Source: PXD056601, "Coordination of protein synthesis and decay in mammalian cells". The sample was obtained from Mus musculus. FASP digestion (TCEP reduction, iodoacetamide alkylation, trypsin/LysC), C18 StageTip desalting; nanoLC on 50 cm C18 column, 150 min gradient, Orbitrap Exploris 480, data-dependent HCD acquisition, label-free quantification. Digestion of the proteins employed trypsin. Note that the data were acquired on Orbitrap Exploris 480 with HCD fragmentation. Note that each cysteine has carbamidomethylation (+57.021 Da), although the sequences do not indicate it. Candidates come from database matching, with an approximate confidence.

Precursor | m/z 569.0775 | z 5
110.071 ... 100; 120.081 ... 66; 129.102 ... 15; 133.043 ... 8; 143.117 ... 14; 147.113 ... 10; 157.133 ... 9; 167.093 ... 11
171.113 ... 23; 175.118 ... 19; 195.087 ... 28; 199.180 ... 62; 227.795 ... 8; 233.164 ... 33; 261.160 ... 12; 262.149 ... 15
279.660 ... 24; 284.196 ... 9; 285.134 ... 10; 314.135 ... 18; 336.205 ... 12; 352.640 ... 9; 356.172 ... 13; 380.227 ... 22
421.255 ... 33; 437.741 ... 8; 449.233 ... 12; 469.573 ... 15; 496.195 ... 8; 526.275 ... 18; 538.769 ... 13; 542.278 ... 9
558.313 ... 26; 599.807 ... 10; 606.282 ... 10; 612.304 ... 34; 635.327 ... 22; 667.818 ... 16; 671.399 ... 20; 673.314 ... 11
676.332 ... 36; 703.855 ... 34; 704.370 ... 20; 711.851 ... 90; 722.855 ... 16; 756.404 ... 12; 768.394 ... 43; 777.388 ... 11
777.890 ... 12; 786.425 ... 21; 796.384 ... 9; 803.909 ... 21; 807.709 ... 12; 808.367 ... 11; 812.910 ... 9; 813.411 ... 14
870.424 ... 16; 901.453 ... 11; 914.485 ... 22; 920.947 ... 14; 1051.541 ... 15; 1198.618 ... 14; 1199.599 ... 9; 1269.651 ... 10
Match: LIGHHGAEDATDAFHAFHQDLHFVR - very strong, 99%
Theoretical neutral mass: 2840.3531 Da | Error: -0.7 ppm | Cleavages seen: 16 of 24 | Source protein: Fatty acid desaturase 3 (Fads3, Q9JJE7) | Taxon: Mus musculus | Residues whose order the peaks leave open: L1-G3, G6-A10, L21-H22, F23-V24
Peaks accounted for: 175.12 (y1) | 671.40 (y5) | 336.21 (y5²⁺) | 786.43 (y6) | 914.49 (y7) | 1051.54 (y8) | 526.28 (y8²⁺) | 1198.62 (y9) | 599.81 (y9²⁺) | 1269.65 (y10) | 635.33 (y10²⁺) | 703.86 (y11²⁺) | 469.57 (y11³⁺) | 777.39 (y12²⁺) | 812.91 (y13²⁺) | 542.28 (y13³⁺) | 870.42 (y14²⁺) | 920.95 (y15²⁺) | 284.20 (b3) | 421.26 (b4) | 558.31 (b5) | 279.66 (b5²⁺) | 807.71 (b22³⁺) | 449.23 (y7-NH3²⁺) | 803.91 (y13-H2O²⁺) | 199.18 (a2) | 143.12 (IG-CO internal) | 167.09 (GH-CO internal) | 171.11 (IG internal) | 195.09 (GH internal) | 285.13 (FH internal) | 356.17 (AFH internal) | 110.07 (imm(H)) | 120.08 (imm(F)) | 777.89 (y12²⁺ 13C) | 813.41 (y13²⁺ 13C)